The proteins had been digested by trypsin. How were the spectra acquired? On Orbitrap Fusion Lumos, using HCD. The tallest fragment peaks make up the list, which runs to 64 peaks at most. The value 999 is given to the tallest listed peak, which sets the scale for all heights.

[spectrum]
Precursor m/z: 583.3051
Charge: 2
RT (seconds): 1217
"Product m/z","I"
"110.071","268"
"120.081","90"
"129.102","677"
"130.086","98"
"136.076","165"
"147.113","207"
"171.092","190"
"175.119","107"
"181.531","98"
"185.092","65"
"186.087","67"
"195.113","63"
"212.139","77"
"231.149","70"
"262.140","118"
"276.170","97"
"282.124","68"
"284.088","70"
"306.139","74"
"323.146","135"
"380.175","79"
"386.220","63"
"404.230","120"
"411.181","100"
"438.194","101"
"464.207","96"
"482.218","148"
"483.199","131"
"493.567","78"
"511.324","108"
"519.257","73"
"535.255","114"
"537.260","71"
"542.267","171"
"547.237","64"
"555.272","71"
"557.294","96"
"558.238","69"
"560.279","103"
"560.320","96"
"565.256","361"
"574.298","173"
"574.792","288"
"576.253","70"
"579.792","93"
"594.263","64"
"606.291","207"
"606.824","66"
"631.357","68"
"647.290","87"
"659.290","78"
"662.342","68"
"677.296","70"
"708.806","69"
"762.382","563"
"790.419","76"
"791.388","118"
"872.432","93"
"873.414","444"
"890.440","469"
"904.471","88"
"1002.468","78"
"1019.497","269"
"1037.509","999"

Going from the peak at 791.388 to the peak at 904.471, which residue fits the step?
They sit 113.083 apart, and that matches leucine or isoleucine (L/I) (residue mass 113.084).

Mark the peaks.
1037.509 = y9, 129.102 = y1-H2O, 762.382 = y7, 890.440 = y8, 873.414 = y8-NH3, 574.792 = precursor-NH3^2+, 1019.497 = b9, 606.291 = y5, 147.113 = y1, 574.298 = precursor-H2O^2+, 404.230 = b3, 791.388 = b7, 262.140 = y2, 535.255 = y4, 130.086 = y1-NH3, 276.170 = b2, 560.320 = b5, 872.432 = y8-H2O, 120.081 = Imm-F, 904.471 = b8, 1002.468 = b9-NH3, 519.257 = y9^2+, 631.357 = b6, 186.087 = internal QG, 386.220 = b3-H2O

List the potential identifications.
KFQGVAC[Carbamidomethyl]LDK [99%]

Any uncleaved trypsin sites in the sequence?
The count is 1, after K1.